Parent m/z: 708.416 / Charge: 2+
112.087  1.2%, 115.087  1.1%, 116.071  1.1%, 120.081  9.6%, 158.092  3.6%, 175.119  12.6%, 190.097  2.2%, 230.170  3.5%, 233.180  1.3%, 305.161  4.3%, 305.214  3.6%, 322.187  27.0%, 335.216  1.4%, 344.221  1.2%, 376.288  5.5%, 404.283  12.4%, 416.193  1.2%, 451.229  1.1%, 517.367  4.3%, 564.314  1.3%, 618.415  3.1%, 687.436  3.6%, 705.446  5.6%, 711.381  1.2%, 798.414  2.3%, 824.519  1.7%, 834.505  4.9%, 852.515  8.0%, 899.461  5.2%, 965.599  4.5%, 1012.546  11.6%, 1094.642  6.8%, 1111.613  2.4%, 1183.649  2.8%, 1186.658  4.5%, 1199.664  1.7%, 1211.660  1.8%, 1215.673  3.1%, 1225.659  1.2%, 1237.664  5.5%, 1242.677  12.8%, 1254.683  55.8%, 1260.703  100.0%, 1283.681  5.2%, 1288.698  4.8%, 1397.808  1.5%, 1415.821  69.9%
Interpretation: [TMTpro]-VITSFLEFR (confidence 0.99)
PTMs: a TMTpro tag on the N-terminus
Calculated monoisotopic mass: 1414.8145 Da
Bond coverage: 8 of 8
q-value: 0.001
Protein: N-acyl-aliphatic-L-amino acid amidohydrolase (ACY1, A0A9F2NBI0)
Species: Python bivittatus
Precursor neutral mass: 1414.817 Da
Matched peaks: 175.119: y1 +R; 322.187: y2 +F; 451.229: y3 +E; 564.314: y4 +L; 711.381: y5 +F; 798.414: y6 +S; 899.461: y7 +T; 1012.546: y8 +I; 404.283: b1 +[TMTpro]-V; 517.367: b2 +I; 618.415: b3 +T; 705.446: b4 +S; 852.515: b5 +F; 965.599: b6 +L; 1094.642: b7 +E; 158.092: y1-NH3; 305.161: y2-NH3; 687.436: b4-H2O; 834.505: b5-H2O; 376.288: a1; 824.519: a5; 1415.821: precursor; 112.087: immonium R-NH3; 120.081: immonium F; 305.214: whole tag

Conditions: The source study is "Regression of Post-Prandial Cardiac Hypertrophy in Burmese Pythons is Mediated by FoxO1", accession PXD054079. The sample was prepared from Python bivittatus. Experimental condition: material: heart ventricle tissue; mixed: pooled feeding timepoints (TMT multiplex). The proteins underwent trypsin digestion. Acquisition instrument: Q Exactive HF-X. The peak lists were processed by MaxQuant, which moves fragments of known charge to their 1+ m/z.